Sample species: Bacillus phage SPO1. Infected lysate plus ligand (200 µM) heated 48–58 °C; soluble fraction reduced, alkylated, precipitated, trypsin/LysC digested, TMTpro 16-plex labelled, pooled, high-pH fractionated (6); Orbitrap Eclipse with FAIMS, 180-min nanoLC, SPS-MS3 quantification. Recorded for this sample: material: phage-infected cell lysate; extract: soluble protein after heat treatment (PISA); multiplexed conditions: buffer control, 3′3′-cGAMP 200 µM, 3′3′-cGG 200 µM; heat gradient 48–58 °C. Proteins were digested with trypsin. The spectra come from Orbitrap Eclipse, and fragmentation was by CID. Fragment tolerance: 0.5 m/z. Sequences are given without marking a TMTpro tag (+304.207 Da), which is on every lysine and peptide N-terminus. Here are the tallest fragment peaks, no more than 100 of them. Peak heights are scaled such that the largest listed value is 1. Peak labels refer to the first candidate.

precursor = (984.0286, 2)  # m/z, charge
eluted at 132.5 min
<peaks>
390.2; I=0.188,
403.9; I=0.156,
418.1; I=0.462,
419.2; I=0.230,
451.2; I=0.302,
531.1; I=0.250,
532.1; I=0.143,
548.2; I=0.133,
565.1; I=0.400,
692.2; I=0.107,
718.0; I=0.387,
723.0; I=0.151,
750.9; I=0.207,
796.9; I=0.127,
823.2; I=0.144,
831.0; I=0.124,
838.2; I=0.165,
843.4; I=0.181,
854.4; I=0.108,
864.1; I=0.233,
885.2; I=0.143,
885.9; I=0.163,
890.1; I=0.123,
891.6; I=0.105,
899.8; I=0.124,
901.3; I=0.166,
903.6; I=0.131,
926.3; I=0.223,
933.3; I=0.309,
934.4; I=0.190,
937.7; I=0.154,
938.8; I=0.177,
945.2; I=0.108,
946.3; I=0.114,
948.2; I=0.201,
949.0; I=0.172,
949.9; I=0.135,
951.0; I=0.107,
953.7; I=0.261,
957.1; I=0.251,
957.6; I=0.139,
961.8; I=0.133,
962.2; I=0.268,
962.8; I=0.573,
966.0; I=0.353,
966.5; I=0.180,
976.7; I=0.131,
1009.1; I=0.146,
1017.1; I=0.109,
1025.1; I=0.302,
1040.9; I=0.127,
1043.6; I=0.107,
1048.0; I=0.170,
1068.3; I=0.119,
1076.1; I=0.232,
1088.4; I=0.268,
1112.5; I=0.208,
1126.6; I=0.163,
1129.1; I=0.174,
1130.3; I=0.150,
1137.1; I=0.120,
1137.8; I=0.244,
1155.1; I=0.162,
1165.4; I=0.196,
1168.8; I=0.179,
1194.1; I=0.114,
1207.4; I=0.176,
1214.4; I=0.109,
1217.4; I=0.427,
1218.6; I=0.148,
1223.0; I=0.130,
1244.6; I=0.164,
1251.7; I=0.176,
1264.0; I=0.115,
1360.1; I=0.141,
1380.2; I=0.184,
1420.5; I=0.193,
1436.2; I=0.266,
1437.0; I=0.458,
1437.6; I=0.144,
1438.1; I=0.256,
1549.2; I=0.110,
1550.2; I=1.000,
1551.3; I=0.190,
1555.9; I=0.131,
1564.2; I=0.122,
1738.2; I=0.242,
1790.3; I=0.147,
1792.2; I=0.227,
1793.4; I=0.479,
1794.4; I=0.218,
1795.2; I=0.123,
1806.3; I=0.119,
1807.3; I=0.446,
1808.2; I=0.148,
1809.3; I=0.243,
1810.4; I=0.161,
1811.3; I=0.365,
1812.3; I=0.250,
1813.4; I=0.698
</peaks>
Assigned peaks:
mz,ion
1437.0,y12
418.1,b1
Rank 1: LLGYSINQQIENDR
Confidence in the match: 0.80
Measured neutral mass: 1966.043 Da